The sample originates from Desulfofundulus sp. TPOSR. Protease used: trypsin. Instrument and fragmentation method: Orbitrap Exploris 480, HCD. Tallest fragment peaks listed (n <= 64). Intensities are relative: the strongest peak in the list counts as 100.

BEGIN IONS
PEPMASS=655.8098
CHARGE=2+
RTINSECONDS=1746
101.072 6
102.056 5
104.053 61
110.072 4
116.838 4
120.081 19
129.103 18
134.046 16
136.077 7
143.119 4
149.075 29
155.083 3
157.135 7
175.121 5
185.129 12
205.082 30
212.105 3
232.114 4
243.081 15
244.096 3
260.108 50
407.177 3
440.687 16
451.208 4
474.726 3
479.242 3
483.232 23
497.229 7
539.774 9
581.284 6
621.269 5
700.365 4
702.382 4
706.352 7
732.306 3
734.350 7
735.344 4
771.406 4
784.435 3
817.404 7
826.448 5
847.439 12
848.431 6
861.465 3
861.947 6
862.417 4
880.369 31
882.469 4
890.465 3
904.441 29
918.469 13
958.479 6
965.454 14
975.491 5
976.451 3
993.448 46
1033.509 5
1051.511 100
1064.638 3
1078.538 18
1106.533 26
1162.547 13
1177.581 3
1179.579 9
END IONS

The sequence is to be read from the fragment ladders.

Since the precursor at m/z 655.8098 has charge 2+, its neutral mass is 1309.605 Da.

y series read C-terminus first; origin at water plus a proton (19.018):
y1 134.046: +115.028 = D
y2 205.082: +71.036 = A
y? 702.382: +497.300 = a gap that this step does not resolve
y? 817.404: +115.022 = D
y? 904.441: +87.037 = S
y? 1051.511: +147.070 = F
y? 1179.579: +128.068 = Q
How far from the last y ion to MH+? 131.03 = M

With a proton (1.007) as the starting point, the b ladder from the N-terminus reads:
b2 260.108: +259.101 = possibly C + R, or M + Q (order not shown)
b3 407.177: +147.069 = F
b? 880.369: +473.192 = a gap that this step does not resolve
b? 993.448: +113.079 = L/I
b? 1106.533: +113.085 = L/I
b? 1177.581: +71.048 = A
Difference between MH+ less water and the last b ion: 115.02 = D

Between the cleavages of b 880.369 and y 702.382, by the precursor mass: 271.13 = possibly D + R (order not shown)

Together the steps give MQFSD[gap 271.13]LLAD, with each open stretch written as its mass. L stands for leucine or isoleucine, which have the same mass.

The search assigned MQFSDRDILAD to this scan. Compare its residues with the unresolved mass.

RD accounts for the 271.13 gap (calc. 271.128).
Whole peptide: calculated 1309.597 Da, measured 1309.605.

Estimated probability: 0.99
Labelled peaks:
134.046 y1
205.082 y2
702.382 y6
817.404 y7
904.441 y8
1051.511 y9
1179.579 y10
260.108 b2
407.177 b3
880.369 b7
440.687 b7++
993.448 b8
497.229 b8++
1106.533 b9
1177.581 b10
1033.509 y9-H2O
1162.547 y10-NH3
581.284 y10-H2O++
243.081 b2-NH3
232.114 a2
965.454 a8
1078.538 a9
157.135 LA-CO internal
185.129 LA internal
101.072 imm. Q
104.053 imm. M
120.081 imm. F